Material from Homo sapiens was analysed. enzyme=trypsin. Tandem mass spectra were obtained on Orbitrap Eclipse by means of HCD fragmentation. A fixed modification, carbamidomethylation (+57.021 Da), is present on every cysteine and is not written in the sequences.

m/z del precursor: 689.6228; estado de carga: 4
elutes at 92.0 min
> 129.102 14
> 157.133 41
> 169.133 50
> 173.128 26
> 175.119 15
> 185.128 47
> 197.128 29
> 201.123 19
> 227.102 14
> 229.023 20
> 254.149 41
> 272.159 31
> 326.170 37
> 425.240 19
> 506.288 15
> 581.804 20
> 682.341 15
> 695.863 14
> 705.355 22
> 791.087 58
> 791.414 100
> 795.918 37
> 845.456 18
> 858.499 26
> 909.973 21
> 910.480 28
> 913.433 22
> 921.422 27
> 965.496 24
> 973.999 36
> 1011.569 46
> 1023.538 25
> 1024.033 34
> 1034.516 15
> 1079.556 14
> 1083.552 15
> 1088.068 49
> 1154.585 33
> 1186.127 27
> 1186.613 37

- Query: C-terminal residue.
  R, that is, arginine.

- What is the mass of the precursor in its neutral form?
  First m/z − 1.00728, then × 4: 2754.462 Da.

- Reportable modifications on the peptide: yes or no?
  No, none to report.

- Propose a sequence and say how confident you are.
  IASLPVEVQEVSLLDKITDKESGER
Confidence: 99%
Other possibilities: none found

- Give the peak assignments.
  * 175.119 = y1 +R
* 705.355 = y6
* 921.422 = y8 +TD
* 1034.516 = y9 +I
* 581.804 = y10^2 +K
* 695.863 = y12^2 +LD
* 795.918 = y14^2 +SL
* 845.456 = y15^2 +V
* 909.973 = y16^2 +E
* 973.999 = y17^2 +Q
* 1023.538 = y18^2 +V
* 1088.068 = y19^2 +E
* 1186.127 = y21^2 +PV
* 791.087 = y21^3
* 185.128 = b2 +IA
* 272.159 = b3 +S
* 965.496 = y17-NH3^2
* 1079.556 = y19-NH3^2
* 254.149 = b3-H2O
* 157.133 = a2
* 169.133 = internal PV-CO
* 173.128 = internal SL-CO
* 197.128 = internal PV
* 201.123 = internal SL
* 326.170 = internal PVE
* 425.240 = internal PVEV
* 682.341 = internal PVEVQE
* 791.414 = y21^3 iso1
* 910.480 = y16^2 iso1
* 1024.033 = y18^2 iso1

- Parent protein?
  Regulation of nuclear pre-mRNA domain-containing protein 1A (RPRD1A, Q96P16), residues 187 to 211.

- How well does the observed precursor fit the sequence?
  Calculated m/z: 689.6236; error: -1.1 ppm.

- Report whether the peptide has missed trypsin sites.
  2 skipped, after K16 and K20.